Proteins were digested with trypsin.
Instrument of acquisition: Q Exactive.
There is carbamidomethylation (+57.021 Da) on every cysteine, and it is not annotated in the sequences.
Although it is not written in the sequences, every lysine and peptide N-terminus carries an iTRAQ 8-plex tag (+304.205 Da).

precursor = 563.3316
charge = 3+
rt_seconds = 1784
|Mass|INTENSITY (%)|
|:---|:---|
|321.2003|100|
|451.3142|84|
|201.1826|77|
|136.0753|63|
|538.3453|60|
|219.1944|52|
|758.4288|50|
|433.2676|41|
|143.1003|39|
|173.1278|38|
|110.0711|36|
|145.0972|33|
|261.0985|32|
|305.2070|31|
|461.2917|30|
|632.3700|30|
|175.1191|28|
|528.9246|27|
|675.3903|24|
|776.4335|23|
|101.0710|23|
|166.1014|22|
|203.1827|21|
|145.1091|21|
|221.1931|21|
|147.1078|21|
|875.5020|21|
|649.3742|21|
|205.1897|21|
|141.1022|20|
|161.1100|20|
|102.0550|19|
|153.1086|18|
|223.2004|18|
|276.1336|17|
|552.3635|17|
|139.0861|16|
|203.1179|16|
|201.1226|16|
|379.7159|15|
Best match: QELTVFQSK
Probability: 0.99
Chemical formula: C62[13C]14H126N18[15N]2O22 | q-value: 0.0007 | Measured neutral mass: 1686.973 Da | Residues whose order the peaks leave open: E2-L3, F6-Q7
Peak labels:
451.3142  y(1)
538.3453  y(2)
433.2676  b(1)
675.3903  b(3)
776.4335  b(4)
875.5020  b(5)
649.3742  y(3)-NH3
758.4288  b(4)-H2O
101.0710  immonium Q
102.0550  immonium E
305.2070  intact tag